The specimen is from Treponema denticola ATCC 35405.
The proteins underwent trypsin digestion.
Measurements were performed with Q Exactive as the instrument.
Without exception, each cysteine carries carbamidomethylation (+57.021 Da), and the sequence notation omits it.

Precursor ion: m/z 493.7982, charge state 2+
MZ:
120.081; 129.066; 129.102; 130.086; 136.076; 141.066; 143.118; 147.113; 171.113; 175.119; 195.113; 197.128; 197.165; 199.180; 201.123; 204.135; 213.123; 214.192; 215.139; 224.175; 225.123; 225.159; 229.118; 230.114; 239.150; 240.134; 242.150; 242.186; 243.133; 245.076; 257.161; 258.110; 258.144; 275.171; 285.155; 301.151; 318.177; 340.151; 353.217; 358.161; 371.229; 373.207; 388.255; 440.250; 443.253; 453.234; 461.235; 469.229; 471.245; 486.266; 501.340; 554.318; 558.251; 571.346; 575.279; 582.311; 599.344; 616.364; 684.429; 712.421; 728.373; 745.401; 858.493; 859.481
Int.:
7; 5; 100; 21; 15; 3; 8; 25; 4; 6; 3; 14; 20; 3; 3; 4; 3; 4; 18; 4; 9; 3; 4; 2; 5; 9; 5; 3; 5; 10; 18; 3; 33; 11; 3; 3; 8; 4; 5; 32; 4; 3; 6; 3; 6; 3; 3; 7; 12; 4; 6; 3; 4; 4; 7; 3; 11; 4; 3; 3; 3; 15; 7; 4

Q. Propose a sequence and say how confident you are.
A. KIEDLIQK
Match probability: 99%
Runners-up: none in contention

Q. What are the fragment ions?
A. 129.102 (y1-H2O) | 130.086 (y1-NH3) | 147.113 (y1) | 214.192 (a2) | 224.175 (b2-H2O) | 225.159 (b2-NH3) | 242.186 (b2) | 257.161 (y2-H2O) | 258.144 (y2-NH3) | 275.171 (y2) | 340.151 (int. IED-H2O) | 353.217 (b3-H2O) | 358.161 (int. IED) | 371.229 (b3) | 373.207 (y6^2) | 388.255 (y3) | 469.229 (b4-NH3) | 471.245 (int. IEDL) | 501.340 (y4) | 571.346 (a5) | 582.311 (b5-NH3) | 599.344 (b5) | 616.364 (y5) | 684.429 (a6) | 712.421 (b6) | 728.373 (y6-NH3) | 745.401 (y6) | 858.493 (y7)

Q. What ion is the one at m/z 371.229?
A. The signal at m/z 371.229 corresponds to b3, namely the first 3 residues (KIE), charge 1+.

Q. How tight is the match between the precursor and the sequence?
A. Calculated m/z 493.7977 implies an error of +1.1 ppm.

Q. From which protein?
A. L-serine dehydratase (sdhA, Q73MK2), residues 8 to 15.